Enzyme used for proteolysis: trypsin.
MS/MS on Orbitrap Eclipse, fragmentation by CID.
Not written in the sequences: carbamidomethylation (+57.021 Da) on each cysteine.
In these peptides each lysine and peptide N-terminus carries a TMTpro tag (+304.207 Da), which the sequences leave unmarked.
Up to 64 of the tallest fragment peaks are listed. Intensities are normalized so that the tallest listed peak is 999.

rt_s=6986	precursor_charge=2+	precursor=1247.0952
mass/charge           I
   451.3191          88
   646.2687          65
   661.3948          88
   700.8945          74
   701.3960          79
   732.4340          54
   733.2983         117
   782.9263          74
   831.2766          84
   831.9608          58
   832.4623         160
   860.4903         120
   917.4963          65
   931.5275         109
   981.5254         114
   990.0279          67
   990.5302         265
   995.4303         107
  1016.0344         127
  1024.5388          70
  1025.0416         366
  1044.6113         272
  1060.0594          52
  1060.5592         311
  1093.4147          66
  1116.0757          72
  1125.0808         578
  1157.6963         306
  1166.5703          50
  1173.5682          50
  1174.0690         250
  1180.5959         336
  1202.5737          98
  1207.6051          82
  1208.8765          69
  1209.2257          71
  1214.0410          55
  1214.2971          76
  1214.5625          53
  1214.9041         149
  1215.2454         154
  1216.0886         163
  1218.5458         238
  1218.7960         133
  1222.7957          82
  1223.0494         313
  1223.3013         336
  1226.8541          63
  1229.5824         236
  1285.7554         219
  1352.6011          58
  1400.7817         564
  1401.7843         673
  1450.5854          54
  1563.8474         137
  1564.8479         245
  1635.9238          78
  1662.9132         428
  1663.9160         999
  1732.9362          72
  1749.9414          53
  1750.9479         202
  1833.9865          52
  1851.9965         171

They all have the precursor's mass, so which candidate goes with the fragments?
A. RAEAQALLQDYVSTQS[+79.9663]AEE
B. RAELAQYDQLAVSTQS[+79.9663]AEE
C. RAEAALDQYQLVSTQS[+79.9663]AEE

A; RAEAQALLQDYVSTQS[+79.9663]AEE.

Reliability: fairly confident
Interpreted peaks:
- 646.2687: y6-H3PO4
- 661.3948: b3
- 700.8945: b10++
- 701.3960: b10++ isotope
- 732.4340: b4
- 733.2983: y7-H3PO4
- 831.2766: y7
- 831.9608: b12++
- 860.4903: b5
- 931.5275: b6
- 981.5254: b15-NH3++
- 990.0279: b15++
- 995.4303: y9-H3PO4
- 1024.5388: b16-H3PO4++
- 1044.6113: b7
- 1060.0594: b17-H3PO4++
- 1093.4147: y9
- 1157.6963: b8
- 1173.5682: b18++
- 1285.7554: b9
- 1400.7817: b10
- 1401.7843: b10 isotope
- 1563.8474: b11
- 1564.8479: b11 isotope
- 1662.9132: b12
- 1749.9414: b13